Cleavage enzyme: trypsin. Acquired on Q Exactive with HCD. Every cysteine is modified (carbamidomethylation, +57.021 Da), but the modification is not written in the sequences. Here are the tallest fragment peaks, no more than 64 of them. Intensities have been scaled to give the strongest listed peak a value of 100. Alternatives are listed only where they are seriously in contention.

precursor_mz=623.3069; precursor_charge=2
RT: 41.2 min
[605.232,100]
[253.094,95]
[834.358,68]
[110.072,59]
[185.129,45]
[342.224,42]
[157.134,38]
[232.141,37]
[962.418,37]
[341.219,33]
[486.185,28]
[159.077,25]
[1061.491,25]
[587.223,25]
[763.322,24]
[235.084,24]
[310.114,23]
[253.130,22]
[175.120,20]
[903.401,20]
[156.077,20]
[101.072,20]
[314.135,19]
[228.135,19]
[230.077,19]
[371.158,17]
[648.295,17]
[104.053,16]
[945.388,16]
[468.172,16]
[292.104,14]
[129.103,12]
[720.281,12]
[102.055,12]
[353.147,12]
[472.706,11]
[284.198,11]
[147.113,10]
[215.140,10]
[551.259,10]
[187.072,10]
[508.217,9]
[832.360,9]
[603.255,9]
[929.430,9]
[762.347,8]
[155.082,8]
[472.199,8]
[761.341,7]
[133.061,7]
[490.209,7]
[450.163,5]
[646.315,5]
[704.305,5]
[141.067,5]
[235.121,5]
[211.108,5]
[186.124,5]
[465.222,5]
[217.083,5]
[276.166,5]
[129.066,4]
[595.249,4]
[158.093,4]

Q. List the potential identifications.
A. AIVQADNEETR [99%]

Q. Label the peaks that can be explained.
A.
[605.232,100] unknown
[253.094,95] unknown
[834.358,68] y(7)
[110.072,59] unknown
[185.129,45] b(2)
[342.224,42] unknown
[157.134,38] a(2)
[232.141,37] unknown
[962.418,37] y(8)
[341.219,33] int. IVQ
[486.185,28] unknown
[159.077,25] unknown
[1061.491,25] y(9)
[587.223,25] unknown
[763.322,24] y(6)
[235.084,24] unknown
[310.114,23] unknown
[253.130,22] unknown
[175.120,20] y(1)
[903.401,20] unknown
[156.077,20] unknown
[101.072,20] immonium Q
[314.135,19] unknown
[228.135,19] unknown
[230.077,19] unknown
[371.158,17] unknown
[648.295,17] y(5)
[104.053,16] unknown
[945.388,16] y(8)-NH3
[468.172,16] unknown
[292.104,14] unknown
[129.103,12] unknown
[720.281,12] unknown
[102.055,12] immonium E
[353.147,12] unknown
[472.706,11] y(8)-H2O++
[284.198,11] b(3)
[147.113,10] unknown
[215.140,10] unknown
[551.259,10] unknown
[187.072,10] unknown
[508.217,9] unknown
[832.360,9] unknown
[603.255,9] unknown
[929.430,9] unknown
[762.347,8] unknown
[155.082,8] unknown
[472.199,8] unknown
[761.341,7] unknown
[133.061,7] unknown
[490.209,7] unknown
[450.163,5] unknown
[646.315,5] unknown
[704.305,5] unknown
[141.067,5] unknown
[235.121,5] unknown
[211.108,5] unknown
[186.124,5] unknown
[465.222,5] unknown
[217.083,5] unknown
[276.166,5] y(2)
[129.066,4] unknown
[595.249,4] unknown
[158.093,4] y(1)-NH3

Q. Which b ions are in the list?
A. b2 and b3.